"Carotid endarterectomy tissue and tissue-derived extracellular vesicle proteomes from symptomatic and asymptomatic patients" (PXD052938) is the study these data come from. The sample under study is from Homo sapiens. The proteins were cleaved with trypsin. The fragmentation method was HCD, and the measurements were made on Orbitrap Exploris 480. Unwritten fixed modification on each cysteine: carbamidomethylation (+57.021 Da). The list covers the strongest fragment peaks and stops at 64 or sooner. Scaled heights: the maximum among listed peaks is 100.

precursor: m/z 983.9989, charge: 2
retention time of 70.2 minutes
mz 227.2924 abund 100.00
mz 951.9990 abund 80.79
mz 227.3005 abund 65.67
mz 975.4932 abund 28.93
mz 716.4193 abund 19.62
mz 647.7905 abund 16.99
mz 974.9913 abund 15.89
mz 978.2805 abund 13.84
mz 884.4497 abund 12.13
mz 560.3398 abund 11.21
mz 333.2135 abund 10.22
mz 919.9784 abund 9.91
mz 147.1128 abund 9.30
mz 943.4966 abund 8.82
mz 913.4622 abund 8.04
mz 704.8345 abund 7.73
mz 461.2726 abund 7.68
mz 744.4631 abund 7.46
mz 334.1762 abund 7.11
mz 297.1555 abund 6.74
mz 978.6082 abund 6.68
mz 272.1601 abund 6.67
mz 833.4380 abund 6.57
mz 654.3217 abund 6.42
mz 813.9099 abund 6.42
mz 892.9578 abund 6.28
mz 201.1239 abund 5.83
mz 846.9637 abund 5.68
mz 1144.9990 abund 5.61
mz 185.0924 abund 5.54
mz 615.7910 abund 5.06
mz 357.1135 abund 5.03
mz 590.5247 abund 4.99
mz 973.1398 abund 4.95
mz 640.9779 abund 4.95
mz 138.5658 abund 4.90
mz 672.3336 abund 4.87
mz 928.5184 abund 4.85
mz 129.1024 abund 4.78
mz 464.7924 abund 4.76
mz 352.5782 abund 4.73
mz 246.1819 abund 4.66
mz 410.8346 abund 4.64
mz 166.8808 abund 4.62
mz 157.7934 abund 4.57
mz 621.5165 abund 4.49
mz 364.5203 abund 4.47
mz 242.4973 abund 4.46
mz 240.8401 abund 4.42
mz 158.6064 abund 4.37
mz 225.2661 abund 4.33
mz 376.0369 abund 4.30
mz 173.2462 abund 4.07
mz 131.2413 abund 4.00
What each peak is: 129.1024 -> y1-H2O, 147.1128 -> y1, 246.1819 -> y2, 333.2135 -> y3, 461.2726 -> y4, 560.3398 -> y5, 647.7905 -> b12++, 716.4193 -> y13++, 744.4631 -> y7, 951.9990 -> p-CH4SO++, 974.9913 -> p-H2O++, 975.4932 -> p-NH3++
Proposed sequence: EM[+15.9949]SGDVRDAFVAIVQSVK [90%]
Chemical formula: C84H139N23O29S; Calculated monoisotopic mass: 1965.9830 Da; Precursor mass error: +0.1 ppm; Explained intensity: 35%; From protein: Annexin A6 (ANXA6, P08133); Location: 581-598; Precursor neutral mass: 1965.983 Da; Order not fixed by the main ion series: E1-D5, V6-V11